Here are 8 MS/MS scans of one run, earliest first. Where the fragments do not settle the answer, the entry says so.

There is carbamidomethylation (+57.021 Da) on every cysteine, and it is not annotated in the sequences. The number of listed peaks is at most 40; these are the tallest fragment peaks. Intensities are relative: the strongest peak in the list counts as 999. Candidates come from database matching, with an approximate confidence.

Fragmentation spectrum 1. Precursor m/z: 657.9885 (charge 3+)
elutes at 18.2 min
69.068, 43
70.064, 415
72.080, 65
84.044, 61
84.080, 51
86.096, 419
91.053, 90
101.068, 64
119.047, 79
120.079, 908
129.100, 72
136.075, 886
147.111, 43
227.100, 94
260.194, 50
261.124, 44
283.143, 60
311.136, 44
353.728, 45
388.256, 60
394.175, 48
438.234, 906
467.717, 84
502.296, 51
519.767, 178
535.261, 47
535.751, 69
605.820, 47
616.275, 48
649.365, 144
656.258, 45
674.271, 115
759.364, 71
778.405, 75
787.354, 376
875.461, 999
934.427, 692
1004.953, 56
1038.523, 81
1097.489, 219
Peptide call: DARDESIFYPEFNQLK
Probability correct: 99%
Formula: C89H130N22O29
Theoretical neutral mass: 1970.9374 Da
Error: +3.2 ppm
Peaks accounted for:
| m/z | ion |
|---|---|
| 147.111 | y1 |
| 260.194 | y2 |
| 388.256 | y3 |
| 502.296 | y4 |
| 649.365 | y5 |
| 778.405 | y6 |
| 875.461 | y7 |
| 438.234 | y7++ |
| 1038.523 | y8 |
| 519.767 | y8++ |
| 674.271 | b6 |
| 787.354 | b7 |
| 394.175 | b7++ |
| 934.427 | b8 |
| 467.717 | b8++ |
| 1097.489 | b9 |
| 129.100 | y1-H2O |
| 656.258 | b6-H2O |
| 759.364 | a7 |
| 227.100 | PE internal |
| 261.124 | YP internal |
| 283.143 | FY-CO internal |
| 311.136 | FY internal |
| 616.275 | PEFNQ internal |
| 70.064 | Imm-P |
| 84.044 | Imm-E-H2O |
| 84.080 | Imm-K-NH3 |
| 86.096 | Imm-L/I |
| 120.079 | Imm-F |
| 136.075 | Imm-Y |

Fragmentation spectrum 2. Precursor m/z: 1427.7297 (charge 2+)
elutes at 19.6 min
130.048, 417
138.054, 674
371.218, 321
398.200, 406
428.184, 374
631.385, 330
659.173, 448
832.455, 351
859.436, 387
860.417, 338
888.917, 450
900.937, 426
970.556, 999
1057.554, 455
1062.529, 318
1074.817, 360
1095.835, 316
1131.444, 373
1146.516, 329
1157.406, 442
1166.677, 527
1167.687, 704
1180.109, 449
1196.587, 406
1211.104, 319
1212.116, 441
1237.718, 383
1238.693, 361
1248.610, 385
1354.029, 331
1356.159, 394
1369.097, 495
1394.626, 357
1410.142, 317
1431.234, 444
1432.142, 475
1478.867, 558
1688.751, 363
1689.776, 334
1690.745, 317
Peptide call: ATFNPSQDQCNIQLAPVPEIQSVAVK
Probability correct: 60%
Peaks accounted for:
| m/z | ion |
|---|---|
| 631.385 | y6 |
| 970.556 | y9 |
| 1166.677 | y11 |
| 1237.718 | y12 |
| 1478.867 | y14 |
| 1211.104 | y22++ |
| 1688.751 | b15 |
| 1131.444 | b10-H2O |
| 1167.687 | y11 isotope |

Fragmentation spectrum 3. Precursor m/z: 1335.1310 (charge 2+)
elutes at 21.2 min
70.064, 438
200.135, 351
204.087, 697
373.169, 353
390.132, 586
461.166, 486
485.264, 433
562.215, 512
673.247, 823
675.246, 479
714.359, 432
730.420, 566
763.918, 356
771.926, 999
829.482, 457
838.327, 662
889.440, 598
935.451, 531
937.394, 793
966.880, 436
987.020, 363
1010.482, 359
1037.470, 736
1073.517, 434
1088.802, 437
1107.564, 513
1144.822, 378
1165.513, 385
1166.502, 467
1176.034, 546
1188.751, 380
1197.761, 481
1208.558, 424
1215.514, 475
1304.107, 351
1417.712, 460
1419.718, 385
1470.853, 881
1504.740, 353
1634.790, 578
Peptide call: [Acetyl]-M[Oxidation]EAATEFVVESPDVVYSPEAIEAK
Probability correct: 90%
Formula: C118H181N25O43S
Theoretical neutral mass: 2668.2466 Da
Error: +0.3 ppm
From protein: Inositol-3-phosphate synthase 1 (ISYNA1, A0A0B8RVT0)
Residues: 1-24
Peaks accounted for:
| m/z | ion |
|---|---|
| 1417.712 | y13 |
| 1504.740 | y14 |
| 390.132 | b3 |
| 461.166 | b4 |
| 562.215 | b5 |
| 838.327 | b7 |
| 937.394 | b8 |
| 1165.513 | b10 |
| 673.247 | b6-H2O |
| 373.169 | EAAT internal |
| 70.064 | Imm-P |

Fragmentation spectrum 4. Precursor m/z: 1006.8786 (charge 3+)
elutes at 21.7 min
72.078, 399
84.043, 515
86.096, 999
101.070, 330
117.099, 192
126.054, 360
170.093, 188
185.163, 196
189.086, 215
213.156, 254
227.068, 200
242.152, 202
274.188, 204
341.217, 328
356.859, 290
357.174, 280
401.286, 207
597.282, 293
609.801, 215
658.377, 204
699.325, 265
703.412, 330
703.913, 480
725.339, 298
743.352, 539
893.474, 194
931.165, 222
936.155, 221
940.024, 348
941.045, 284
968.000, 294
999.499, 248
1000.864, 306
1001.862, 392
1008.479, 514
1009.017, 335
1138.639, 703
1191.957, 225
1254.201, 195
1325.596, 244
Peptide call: LVQDGTEPSTLPFLDPNARPLVPEVSVK
Probability correct: 60%
Peaks accounted for:
| m/z | ion |
|---|---|
| 658.377 | y6 |
| 703.412 | y13++ |
| 1138.639 | y21++ |
| 893.474 | y25+++ |
| 936.155 | y26+++ |
| 213.156 | b2 |
| 341.217 | b3 |
| 743.352 | b7 |
| 597.282 | b6-NH3 |
| 725.339 | b7-H2O |
| 185.163 | a2 |
| 1000.864 | precursor-H2O+++ |
| 72.078 | Imm-V |
| 84.043 | Imm-E-H2O |
| 86.096 | Imm-L/I |
| 101.070 | Imm-Q |
| 703.913 | y13++ isotope |

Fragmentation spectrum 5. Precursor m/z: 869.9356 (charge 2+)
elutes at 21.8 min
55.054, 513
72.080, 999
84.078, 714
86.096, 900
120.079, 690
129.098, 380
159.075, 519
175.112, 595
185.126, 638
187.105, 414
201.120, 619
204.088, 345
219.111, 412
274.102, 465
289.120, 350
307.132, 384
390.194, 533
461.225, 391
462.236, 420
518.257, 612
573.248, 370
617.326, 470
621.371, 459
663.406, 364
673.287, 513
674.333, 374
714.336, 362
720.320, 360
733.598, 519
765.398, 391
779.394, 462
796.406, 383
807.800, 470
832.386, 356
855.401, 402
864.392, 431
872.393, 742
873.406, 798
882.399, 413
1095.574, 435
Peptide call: ALSDADAFLAFVGADQK
Probability correct: 90%
Formula: C78H119N19O26
Theoretical neutral mass: 1737.8574 Da
Error: -0.4 ppm
Peaks accounted for:
| m/z | ion |
|---|---|
| 390.194 | y3 |
| 461.225 | y4 |
| 518.257 | y5 |
| 617.326 | y6 |
| 1095.574 | y10 |
| 185.126 | b2 |
| 573.248 | b6 |
| 274.102 | SDA internal |
| 72.080 | Imm-V |
| 86.096 | Imm-L/I |
| 120.079 | Imm-F |

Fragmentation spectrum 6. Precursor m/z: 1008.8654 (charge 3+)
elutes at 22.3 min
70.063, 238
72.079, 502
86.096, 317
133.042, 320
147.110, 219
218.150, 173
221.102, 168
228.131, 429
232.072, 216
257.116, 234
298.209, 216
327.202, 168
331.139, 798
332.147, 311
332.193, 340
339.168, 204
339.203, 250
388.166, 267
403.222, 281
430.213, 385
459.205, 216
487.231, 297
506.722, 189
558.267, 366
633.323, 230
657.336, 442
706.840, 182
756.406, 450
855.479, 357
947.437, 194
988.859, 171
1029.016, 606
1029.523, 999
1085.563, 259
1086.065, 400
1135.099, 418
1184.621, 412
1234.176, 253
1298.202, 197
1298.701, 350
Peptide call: VACVQVVVIPCGITNALAEEDRDALIAK
Probability correct: 90%
Formula: C130H222N36O42S2
Theoretical neutral mass: 3023.5784 Da
Error: -1.3 ppm
Peaks accounted for:
| m/z | ion |
|---|---|
| 147.110 | y1 |
| 218.150 | y2 |
| 1029.016 | y19++ |
| 1085.563 | y20++ |
| 1135.099 | y21++ |
| 1184.621 | y22++ |
| 1234.176 | y23++ |
| 1298.202 | y24++ |
| 331.139 | b3 |
| 430.213 | b4 |
| 558.267 | b5 |
| 657.336 | b6 |
| 756.406 | b7 |
| 855.479 | b8 |
| 327.202 | VQV internal |
| 388.166 | CVQ internal |
| 459.205 | ACVQ internal |
| 487.231 | CVQV internal |
| 70.063 | Imm-P |
| 72.079 | Imm-V |
| 86.096 | Imm-L/I |
| 133.042 | Imm-C(cam) |
| 1029.523 | y19++ isotope |
| 1086.065 | y20++ isotope |
| 1298.701 | y24++ isotope |

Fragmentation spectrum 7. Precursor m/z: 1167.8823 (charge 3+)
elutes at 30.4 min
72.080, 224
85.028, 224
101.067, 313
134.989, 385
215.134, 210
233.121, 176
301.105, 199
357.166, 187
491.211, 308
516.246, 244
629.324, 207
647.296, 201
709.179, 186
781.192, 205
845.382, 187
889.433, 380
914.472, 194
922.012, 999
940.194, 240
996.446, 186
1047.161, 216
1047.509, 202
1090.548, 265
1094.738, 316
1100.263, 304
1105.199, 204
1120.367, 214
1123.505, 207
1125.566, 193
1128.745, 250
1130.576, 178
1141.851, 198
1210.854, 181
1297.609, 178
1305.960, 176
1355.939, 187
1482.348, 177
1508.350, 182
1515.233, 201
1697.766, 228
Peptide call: SAAATNLSFLYYLENEFAQASSYADLAVNSDR
Probability correct: 60%
Peaks accounted for:
| m/z | ion |
|---|---|
| 491.211 | y4 |
| 889.433 | y8 |
| 1297.609 | y12 |
| 516.246 | b6 |
| 629.324 | b7 |
| 1697.766 | y16-NH3 |
| 72.080 | Imm-V |

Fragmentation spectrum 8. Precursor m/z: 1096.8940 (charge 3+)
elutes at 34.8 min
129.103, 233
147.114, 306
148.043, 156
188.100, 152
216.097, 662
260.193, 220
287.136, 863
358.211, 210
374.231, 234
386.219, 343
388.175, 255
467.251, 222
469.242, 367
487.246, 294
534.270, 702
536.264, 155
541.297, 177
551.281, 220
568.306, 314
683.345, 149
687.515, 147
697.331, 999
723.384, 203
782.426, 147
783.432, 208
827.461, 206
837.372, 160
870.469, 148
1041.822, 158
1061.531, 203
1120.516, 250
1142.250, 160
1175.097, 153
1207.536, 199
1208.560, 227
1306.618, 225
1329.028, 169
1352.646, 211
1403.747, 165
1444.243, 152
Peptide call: TNAVTVGGVAAGIGGLELAAM[Oxidation]IVSM[Oxidation]YLYCNLK
Probability correct: 90%
Formula: C144H238N36O45S3
Theoretical neutral mass: 3287.6604 Da
Error: -0.1 ppm
Peaks accounted for:
| m/z | ion |
|---|---|
| 147.114 | y1 |
| 260.193 | y2 |
| 534.270 | y4 |
| 697.331 | y5 |
| 1120.516 | y8 |
| 1207.536 | y9 |
| 1306.618 | y10 |
| 216.097 | b2 |
| 287.136 | b3 |
| 487.246 | b5 |
| 870.469 | b10 |
| 129.103 | y1-H2O |
| 469.242 | b5-H2O |
| 568.306 | b6-H2O |
| 683.345 | b8-NH3 |
| 188.100 | a2 |

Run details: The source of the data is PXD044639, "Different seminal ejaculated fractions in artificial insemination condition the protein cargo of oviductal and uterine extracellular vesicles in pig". Sample source (organism): Sus scrofa domesticus. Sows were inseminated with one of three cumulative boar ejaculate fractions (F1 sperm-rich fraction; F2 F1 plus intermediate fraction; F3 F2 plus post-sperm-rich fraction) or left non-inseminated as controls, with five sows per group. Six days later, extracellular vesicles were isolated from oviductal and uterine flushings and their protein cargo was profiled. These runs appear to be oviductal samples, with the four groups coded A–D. Experimental condition: strain: Large White x Landrace crossbred sows; time: day 6 after onset of estrus or insemination; method: Agilent 6550 Q-TOF, reversed-phase C18, positive ESI, auto MS/MS. Proteolysis was carried out with trypsin. Which fragmentation method? CID.